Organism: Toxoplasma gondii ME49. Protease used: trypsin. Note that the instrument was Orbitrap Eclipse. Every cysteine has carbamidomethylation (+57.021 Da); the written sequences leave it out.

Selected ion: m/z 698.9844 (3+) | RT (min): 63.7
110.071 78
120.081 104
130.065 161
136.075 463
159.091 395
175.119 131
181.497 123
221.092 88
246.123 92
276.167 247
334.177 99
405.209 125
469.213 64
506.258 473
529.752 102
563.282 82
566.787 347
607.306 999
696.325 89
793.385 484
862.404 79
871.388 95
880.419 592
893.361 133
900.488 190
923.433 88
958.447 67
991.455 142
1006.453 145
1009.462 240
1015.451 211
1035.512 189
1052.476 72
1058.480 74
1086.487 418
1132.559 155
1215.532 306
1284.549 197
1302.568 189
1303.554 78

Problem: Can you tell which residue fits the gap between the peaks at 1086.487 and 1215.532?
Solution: The residue mass of glutamate (E) is 129.043, which matches the gap of 129.045.

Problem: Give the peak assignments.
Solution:
175.119  y1
276.167  y2
405.209  y3
506.258  y4
607.306  y5
793.385  y6
880.419  y7
1009.462  y8
221.092  b2
334.177  b3
871.388  b8
1015.451  b10
1086.487  b11
1215.532  b12
1302.568  b13
862.404  y7-H2O
991.455  y8-H2O
1284.549  b13-H2O
110.071  imm H
136.075  imm Y
159.091  imm W

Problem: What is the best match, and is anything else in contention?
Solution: YGLLGHDDSGAESWTTETR
ID confidence: very high, 99%
Other candidates: none in contention

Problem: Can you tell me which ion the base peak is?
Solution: m/z 607.306 is due to y5, that is, the last 5 residues (TTETR), charge 1+.

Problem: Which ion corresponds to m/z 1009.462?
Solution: The peak at m/z 1009.462 is y8: the last 8 residues (ESWTTETR), charge 1+.

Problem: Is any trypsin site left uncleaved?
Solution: Zero.

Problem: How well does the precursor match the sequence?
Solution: m/z (calc) = 698.9836; error = +1.1 ppm.